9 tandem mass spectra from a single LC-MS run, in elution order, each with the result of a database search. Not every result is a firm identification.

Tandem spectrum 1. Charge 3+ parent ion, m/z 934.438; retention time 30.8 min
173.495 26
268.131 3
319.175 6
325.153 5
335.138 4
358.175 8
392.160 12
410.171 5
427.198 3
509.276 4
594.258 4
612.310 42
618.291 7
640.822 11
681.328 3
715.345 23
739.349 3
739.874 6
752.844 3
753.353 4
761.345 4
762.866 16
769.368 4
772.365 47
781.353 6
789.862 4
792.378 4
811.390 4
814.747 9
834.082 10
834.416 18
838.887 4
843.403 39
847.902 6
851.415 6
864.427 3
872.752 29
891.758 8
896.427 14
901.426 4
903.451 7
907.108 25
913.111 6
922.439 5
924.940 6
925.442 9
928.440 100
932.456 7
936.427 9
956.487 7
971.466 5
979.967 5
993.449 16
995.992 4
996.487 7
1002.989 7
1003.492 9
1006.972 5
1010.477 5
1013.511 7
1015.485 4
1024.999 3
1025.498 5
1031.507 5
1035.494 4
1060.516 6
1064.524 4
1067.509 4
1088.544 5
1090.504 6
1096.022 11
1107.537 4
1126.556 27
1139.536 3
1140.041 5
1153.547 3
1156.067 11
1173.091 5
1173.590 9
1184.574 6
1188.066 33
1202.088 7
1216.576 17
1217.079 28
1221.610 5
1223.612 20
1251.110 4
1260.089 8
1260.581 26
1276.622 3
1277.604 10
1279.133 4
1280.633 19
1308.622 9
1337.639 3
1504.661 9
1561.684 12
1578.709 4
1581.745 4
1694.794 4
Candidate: QGPSGPSGERGPP(+15.99)GP(+15.99)MGPP(+15.99)GLAGPP(+15.99)GESGR, probability 45%; or QGPSGPSGERGPP(+15.99)GPM(+15.99)GPP(+15.99)GLAGPP(+15.99)GESGR, probability 30%
Same sequence; the site is what is uncertain.
Matched peaks for the leading candidate: 928.440 (p-H2O 3+); 772.365 (y8); 612.310 (y13 2+); 843.403 (y9); 1188.066 (y25 2+); 872.752 (y28 3+); 1217.079 (y26 2+ isotope); 1126.556 (y12); 1260.581 (b14-NH3); 715.345 (y7); 1223.612 (y13); 1280.633 (y14); 1216.576 (y26 2+); 993.449 (b11-NH3); 762.866 (y16 2+); 896.427 (y19 2+); 1561.684 (b17-NH3); 1096.022 (y23 2+); 640.822 (y14 2+); 1277.604 (b14); 1308.622 (y28 2+); 1003.492 (y21 2+ isotope); 1504.661 (b16-NH3); 936.427 (b10-NH3); 925.442 (y20 2+ isotope); 891.758 (y29 3+); 358.175 (y7 2+); 1260.089 (y27 2+); 996.487 (y11-NH3); 1013.511 (y11); 618.291 (y6); 956.487 (y10); 1002.989 (y21 2+); 924.940 (y20 2+); 847.902 (y18 2+); 1090.504 (b12-NH3); 319.175 (y3); 781.353 (b17-NH3 2+); 1140.041 (b25-H2O 2+); 1010.477 (b11); 979.967 (b21 2+); 325.153 (int(GPP(+15.99)G)); 410.171 (b5-NH3); 1006.972 (b22-NH3 2+); 509.276 (int(PP(+15.99)GLAG)); 1015.485 (b22 2+); 594.258 (b7-NH3); 1578.709 (b17); 1107.537 (b12); 1067.509 (y22 2+); 789.862 (b17 2+); 1694.794 (y18); 1581.745 (y17); 761.345 (b16 2+); 427.198 (b5); 268.131 (int(GPP(+15.99))); 1139.536 (y24 2+)

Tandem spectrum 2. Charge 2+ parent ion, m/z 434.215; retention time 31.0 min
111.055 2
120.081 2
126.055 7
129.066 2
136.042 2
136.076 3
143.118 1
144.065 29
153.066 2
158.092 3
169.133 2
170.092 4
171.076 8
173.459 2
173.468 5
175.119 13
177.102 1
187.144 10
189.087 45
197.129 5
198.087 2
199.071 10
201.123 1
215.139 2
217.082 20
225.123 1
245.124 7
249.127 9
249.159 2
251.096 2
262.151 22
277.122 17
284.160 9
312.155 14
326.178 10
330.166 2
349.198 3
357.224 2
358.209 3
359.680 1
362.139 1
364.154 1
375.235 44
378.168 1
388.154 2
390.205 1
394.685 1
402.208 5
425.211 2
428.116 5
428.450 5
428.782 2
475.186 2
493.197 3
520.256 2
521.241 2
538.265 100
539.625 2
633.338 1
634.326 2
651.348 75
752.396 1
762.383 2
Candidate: DTLM(+31.99)ISR, probability 90%
Modifications: dioxidation on M4; Theoretical neutral mass: 866.4168 Da
Matched peaks: 538.265 (y4); 651.348 (y5); 189.087 (a2); 375.235 (y3); 262.151 (y2); 217.082 (b2); 277.122 (int(LM(+31.99))); 312.155 (b3-H2O); 175.119 (y1); 199.071 (b2-H2O); 326.178 (y5 2+); 187.144 (int(TL-CO)); 249.127 (int(LM(+31.99)-CO)); 245.124 (y2-NH3); 197.129 (int(TL-H2O)); 358.209 (y3-NH3); 493.197 (b4); 158.092 (y1-NH3); 425.211 (p-H2O 2+); 215.139 (int(TL)); 357.224 (y3-H2O); 521.241 (y4-NH3); 330.166 (b3); 634.326 (y5-NH3); 520.256 (y4-H2O); 475.186 (b4-H2O); 633.338 (y5-H2O); 364.154 (int(M(+31.99)IS)); 201.123 (int(IS)); 752.396 (y6); 390.205 (int(LM(+31.99)I)); 378.168 (int(TLM(+31.99)))

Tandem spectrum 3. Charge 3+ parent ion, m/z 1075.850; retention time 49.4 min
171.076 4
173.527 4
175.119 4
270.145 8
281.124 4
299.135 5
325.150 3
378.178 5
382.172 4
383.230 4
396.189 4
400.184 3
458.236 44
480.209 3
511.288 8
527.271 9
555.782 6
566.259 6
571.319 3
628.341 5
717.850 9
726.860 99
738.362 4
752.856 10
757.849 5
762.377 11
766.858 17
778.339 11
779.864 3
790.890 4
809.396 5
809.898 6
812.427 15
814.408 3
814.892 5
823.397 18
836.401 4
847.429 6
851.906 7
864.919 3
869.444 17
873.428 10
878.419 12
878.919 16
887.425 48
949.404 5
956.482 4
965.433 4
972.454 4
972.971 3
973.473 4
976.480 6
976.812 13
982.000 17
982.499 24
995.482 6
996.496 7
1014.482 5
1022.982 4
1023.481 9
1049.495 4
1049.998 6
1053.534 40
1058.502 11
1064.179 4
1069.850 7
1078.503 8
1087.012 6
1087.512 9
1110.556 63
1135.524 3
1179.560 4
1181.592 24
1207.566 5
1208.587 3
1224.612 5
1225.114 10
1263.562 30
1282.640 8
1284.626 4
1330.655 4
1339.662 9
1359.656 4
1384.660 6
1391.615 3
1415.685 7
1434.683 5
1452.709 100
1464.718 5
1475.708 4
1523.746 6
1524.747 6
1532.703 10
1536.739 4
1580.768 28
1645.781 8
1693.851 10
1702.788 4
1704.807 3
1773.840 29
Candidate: GPSGPP(+15.99)GPDGNKGEP(+15.99)GVLGAP(+15.99)GTAGPSGPSGLPGER, probability 75%
Matched peaks: 1452.709 (y16); 726.860 (y16 2+); 1110.556 (y12); 887.425 (b20 2+); 458.236 (y4); 1053.534 (y11); 1263.562 (b14); 1773.840 (b20); 1580.768 (y18); 982.499 (y22 2+ isotope); 1181.592 (y13); 823.397 (b18 2+); 869.444 (y9); 982.000 (y22 2+); 766.858 (b17 2+); 878.919 (b20-NH3 2+); 812.427 (y8); 878.419 (b20-H2O 2+); 762.377 (y17 2+); 778.339 (b9); 1058.502 (b24 2+); 1532.703 (b17); 1225.114 (y27 2+ isotope); 1693.851 (y19); 1023.481 (b23 2+ isotope); 1087.512 (b25 2+ isotope); 527.271 (y11 2+); 717.850 (y16-H2O 2+); 1339.662 (y15); 1645.781 (b18); 1078.503 (b25-NH3 2+); 511.288 (int(P(+15.99)GVLGA)); 1282.640 (y14); 270.145 (int(P(+15.99)GV)); 1069.850 (p-H2O 3+); 851.906 (b19 2+); 1415.685 (y31 2+); 1049.998 (b24-NH3 2+); 566.259 (b7); 995.482 (y33 3+); 1087.012 (b25 2+); 847.429 (y19 2+); 1524.747 (y17 isotope); 555.782 (y12 2+); 1384.660 (b32 2+); 1523.746 (y17); 628.341 (y6); 299.135 (b4); 949.404 (b11); 757.849 (b17-H2O 2+); 1207.566 (b28 2+); 378.178 (b5-H2O); 1224.612 (y27 2+); 383.230 (int(P(+15.99)GVL)); 1022.982 (b23 2+); 790.890 (y18 2+); 175.119 (y1); 1049.495 (b24-H2O 2+); 171.076 (int(P(+15.99)G)); 281.124 (b4-H2O); 1330.655 (y29 2+); 956.482 (y10); 396.189 (b5); 972.454 (b22 2+); 400.184 (int(P(+15.99)GTAG)); 571.319 (y5); 325.150 (int(GPP(+15.99)G)); 480.209 (int(PP(+15.99)GPD))

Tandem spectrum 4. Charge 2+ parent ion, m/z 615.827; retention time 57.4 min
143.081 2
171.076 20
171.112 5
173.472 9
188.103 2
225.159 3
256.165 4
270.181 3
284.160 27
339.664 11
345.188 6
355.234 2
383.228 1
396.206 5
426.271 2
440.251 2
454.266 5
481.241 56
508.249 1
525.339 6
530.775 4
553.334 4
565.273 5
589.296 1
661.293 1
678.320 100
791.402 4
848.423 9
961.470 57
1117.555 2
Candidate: LGVP(+15.99)GLP(+15.99)GYP(+15.99)GR, probability 75%
Matched peaks: 678.320 (y6); 961.470 (y9); 481.241 (y9 2+); 284.160 (int(P(+15.99)GL)); 171.076 (int(P(+15.99)G)); 339.664 (y6 2+); 848.423 (y8); 345.188 (y3); 525.339 (a6); 171.112 (b2); 396.206 (y7 2+); 565.273 (y5); 791.402 (y7); 553.334 (b6); 530.775 (y10 2+); 270.181 (b3); 440.251 (b5); 1117.555 (y11); 143.081 (int(P(+15.99)G-CO)); 355.234 (a4); 383.228 (b4); 661.293 (y6-NH3); 508.249 (y4)

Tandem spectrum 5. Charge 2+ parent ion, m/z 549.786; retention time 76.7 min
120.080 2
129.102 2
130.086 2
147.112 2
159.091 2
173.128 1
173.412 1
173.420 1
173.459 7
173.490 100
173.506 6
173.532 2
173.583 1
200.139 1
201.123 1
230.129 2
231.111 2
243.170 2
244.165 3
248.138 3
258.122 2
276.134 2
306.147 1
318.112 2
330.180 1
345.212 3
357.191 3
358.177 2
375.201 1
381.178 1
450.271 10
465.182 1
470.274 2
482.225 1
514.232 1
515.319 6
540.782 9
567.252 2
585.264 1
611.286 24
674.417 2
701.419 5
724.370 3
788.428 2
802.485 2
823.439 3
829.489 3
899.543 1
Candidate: QFVIPGM(+31.99)FK, probability 90%
Modifications: dioxidation on M7; Theoretical neutral mass: 1097.5580 Da
Matched peaks: 611.286 (y5); 540.782 (p-H2O 2+); 823.439 (y7); 724.370 (y6); 357.191 (b3-H2O); 248.138 (a2); 358.177 (b3-NH3); 130.086 (y1-NH3); 258.122 (b2-H2O); 129.102 (y1-H2O); 470.274 (b4-H2O); 120.080 (immonium F); 318.112 (int(PGM(+31.99))); 276.134 (b2); 147.112 (y1); 375.201 (b3); 306.147 (y5 2+); 465.182 (int(PGM(+31.99)F)); 514.232 (y4)

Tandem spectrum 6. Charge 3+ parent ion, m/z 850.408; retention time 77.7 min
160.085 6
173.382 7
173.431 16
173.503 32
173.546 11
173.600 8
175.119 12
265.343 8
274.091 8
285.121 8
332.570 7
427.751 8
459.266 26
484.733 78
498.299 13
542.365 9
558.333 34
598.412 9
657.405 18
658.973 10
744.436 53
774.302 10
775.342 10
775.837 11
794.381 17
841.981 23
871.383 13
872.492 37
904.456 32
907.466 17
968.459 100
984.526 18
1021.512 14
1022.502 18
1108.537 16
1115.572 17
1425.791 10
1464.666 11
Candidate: unassigned

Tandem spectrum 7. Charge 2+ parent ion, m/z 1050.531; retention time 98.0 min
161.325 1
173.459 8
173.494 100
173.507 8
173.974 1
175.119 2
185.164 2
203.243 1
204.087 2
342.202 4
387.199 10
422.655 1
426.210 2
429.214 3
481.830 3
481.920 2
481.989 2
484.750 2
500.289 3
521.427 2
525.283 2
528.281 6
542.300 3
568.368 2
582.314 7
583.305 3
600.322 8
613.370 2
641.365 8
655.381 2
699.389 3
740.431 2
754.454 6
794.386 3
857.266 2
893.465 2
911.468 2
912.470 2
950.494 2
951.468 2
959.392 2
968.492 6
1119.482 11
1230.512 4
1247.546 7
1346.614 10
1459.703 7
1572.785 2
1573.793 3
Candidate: LVEWIIVQC(+47.98)GPDVGRPDR, probability 90%
Modifications: trioxidation on C9; Theoretical neutral mass: 2099.0470 Da
Matched peaks: 1119.482 (y10); 1346.614 (y12); 387.199 (y3); 641.365 (b5); 600.322 (y5); 1459.703 (y13); 1247.546 (y11); 582.314 (y5-H2O); 968.492 (y9); 528.281 (b4); 754.454 (b6); 342.202 (b3); 1230.512 (y11-NH3); 429.214 (int(EWI)); 1573.793 (y14 isotope); 699.389 (y6); 500.289 (a4); 542.300 (int(EWII)); 175.119 (y1); 951.468 (y9-NH3); 893.465 (y8-H2O); 484.750 (y9 2+); 525.283 (y4-H2O); 1572.785 (y14); 950.494 (y9-H2O); 426.210 (int(GRPD)); 613.370 (a5); 911.468 (y8); 185.164 (a2)

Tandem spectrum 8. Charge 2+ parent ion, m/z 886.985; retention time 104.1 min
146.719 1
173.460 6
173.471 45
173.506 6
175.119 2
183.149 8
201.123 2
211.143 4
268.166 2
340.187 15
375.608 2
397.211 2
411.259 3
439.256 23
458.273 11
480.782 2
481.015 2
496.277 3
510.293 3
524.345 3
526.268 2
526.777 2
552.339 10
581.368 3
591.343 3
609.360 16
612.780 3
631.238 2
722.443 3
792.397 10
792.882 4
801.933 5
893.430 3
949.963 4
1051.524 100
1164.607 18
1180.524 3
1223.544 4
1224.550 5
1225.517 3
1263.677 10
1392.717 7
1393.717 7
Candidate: GIPIEVIP(+15.99)M(+15.99)AYVPVSR, probability 70%
Matched peaks: 1051.524 (y9); 439.256 (int(PIEV)); 1164.607 (y10); 609.360 (b6); 340.187 (int(PIE)); 458.273 (y4); 552.339 (int(PIEVI)); 1263.677 (y11); 183.149 (int(IP-CO)); 1393.717 (y12 isotope); 1392.717 (y12); 801.933 (y14 2+); 211.143 (int(IP)); 722.443 (b7); 581.368 (a6); 510.293 (b5); 526.268 (y9 2+); 175.119 (y1); 268.166 (b3)

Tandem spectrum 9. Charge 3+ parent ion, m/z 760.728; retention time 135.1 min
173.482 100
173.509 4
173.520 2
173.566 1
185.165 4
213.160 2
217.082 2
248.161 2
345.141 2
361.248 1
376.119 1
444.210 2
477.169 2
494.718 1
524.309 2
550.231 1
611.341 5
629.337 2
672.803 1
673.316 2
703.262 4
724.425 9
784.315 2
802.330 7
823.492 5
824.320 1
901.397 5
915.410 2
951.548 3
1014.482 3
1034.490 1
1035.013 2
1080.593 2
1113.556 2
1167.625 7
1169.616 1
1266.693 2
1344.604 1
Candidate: LVPDM(+15.99)TP(+15.99)EVVSEQVISYLTK, probability 45%; or LVP(+15.99)DMTP(+15.99)EVVSEQVISYLTK, probability 20%; or LVP(+15.99)DM(+15.99)TPEVVSEQVISYLTK, probability 5%
Same sequence; the site is what is uncertain.
Matched peaks for the leading candidate: 724.425 (y6); 1167.625 (y10); 823.492 (y7); 611.341 (y5); 703.262 (int(PDM(+15.99)TP(+15.99)E)); 185.165 (a2); 951.548 (y8); 1014.482 (b9); 345.141 (int(SEQ)); 524.309 (y4); 1080.593 (y9); 248.161 (y2); 213.160 (b2); 444.210 (int(VSEQ)); 1266.693 (y11); 915.410 (b8); 673.316 (b6); 1113.556 (b10); 361.248 (y3)

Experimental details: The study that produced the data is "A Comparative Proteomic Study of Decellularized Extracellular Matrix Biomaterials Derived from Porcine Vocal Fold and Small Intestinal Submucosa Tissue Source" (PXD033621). Sample organism: Sus scrofa. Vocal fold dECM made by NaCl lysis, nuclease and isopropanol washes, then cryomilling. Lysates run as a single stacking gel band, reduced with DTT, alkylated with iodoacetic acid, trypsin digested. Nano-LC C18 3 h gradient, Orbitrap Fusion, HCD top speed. Sample details: material: small intestinal submucosa; treatment: decellularized (commercial). Peptides were produced with trypsin as the protease. MS used: Orbitrap Fusion.